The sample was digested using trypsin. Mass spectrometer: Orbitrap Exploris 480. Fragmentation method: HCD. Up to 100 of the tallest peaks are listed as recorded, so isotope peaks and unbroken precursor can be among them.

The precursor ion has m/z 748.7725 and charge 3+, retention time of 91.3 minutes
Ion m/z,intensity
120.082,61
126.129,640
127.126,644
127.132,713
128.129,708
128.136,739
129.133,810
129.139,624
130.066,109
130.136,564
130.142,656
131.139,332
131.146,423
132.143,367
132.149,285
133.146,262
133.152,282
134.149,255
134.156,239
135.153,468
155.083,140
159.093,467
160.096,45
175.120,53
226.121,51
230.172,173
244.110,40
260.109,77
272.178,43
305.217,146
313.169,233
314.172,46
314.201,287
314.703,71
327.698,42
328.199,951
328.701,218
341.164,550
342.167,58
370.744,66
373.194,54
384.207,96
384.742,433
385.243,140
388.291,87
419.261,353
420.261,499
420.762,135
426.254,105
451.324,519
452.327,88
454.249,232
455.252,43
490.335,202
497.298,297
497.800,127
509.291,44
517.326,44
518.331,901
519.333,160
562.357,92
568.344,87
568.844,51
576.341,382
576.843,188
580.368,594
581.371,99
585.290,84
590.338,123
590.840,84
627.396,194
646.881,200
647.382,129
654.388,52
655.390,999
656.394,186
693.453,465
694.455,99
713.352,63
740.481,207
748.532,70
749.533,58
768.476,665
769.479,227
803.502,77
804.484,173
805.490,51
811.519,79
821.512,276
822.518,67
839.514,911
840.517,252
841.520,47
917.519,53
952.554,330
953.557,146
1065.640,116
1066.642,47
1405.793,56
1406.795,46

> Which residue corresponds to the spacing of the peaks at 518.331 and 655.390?
They sit 137.059 apart, and that matches histidine (H) (residue mass 137.059).

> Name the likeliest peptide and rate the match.
[TMTpro]-NVHLAPGWLMQLEK[TMTpro]
Chance of being right: 99%

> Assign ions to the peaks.
655.390 b(3)
328.199 b(3)^2
839.514 b(5)
518.331 b(2)
129.133 reporter ion
128.136 reporter ion
127.132 reporter ion
128.129 reporter ion
768.476 b(4)
130.142 reporter ion
127.126 reporter ion
126.129 reporter ion
129.139 reporter ion
580.368 y(2)
130.136 reporter ion
341.164 int PGW
451.324 y(1)
420.261 b(5)^2
135.153 reporter ion
159.093 imm W
693.453 y(3)
384.742 b(4)^2
131.146 reporter ion
132.143 reporter ion
419.261 b(1)
131.139 reporter ion
952.554 y(5)
497.298 b(7)^2
132.149 reporter ion
133.152 reporter ion
821.512 y(4)
133.146 reporter ion
134.149 reporter ion
840.517 b(5) iso1
134.156 reporter ion
454.249 int PGWL
769.479 b(4) iso1
328.701 b(3)^2 iso1
740.481 a(4)
490.335 a(2)
646.881 b(9)^2
627.396 a(3)
656.394 b(3) iso1
804.484 y(4)-17
519.333 b(2) iso1
305.217 whole tag
953.557 y(5) iso1
155.083 int PG
385.243 b(4)^2 iso1
420.762 b(5)^2 iso1
647.382 b(9)^2 iso1
497.800 b(7)^2 iso1
590.338 b(8)^2
1065.640 y(6)
581.371 y(2) iso1
694.455 y(3) iso1
562.357 y(2)-18
452.327 y(1) iso1
585.290 int PGWLM
590.840 b(8)^2 iso1
811.519 a(5)
260.109 int MQ
803.502 y(4)-18
822.518 y(4) iso1
713.352 int PGWLMQ
342.167 int PGW iso1
1405.793 y(9)
373.194 int LMQ
805.490 y(4)-17 iso1
226.121 int APG
1066.642 y(6) iso1
841.520 b(5) iso2
1406.795 y(9) iso1
160.096 imm W iso1
455.252 int PGWL iso1
244.110 int GW

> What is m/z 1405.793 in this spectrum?
The peak at m/z 1405.793 is the ion y(9), which here means the last 9 residues (PGWLMQLEK), charge 1+.

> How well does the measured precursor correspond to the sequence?
A theoretical m/z of 748.7655 puts the error at +9.4 ppm.

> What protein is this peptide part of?
Cytoplasmic dynein 1 heavy chain 1 (Dync1h1, Q9JHU4), residues 4096 to 4109.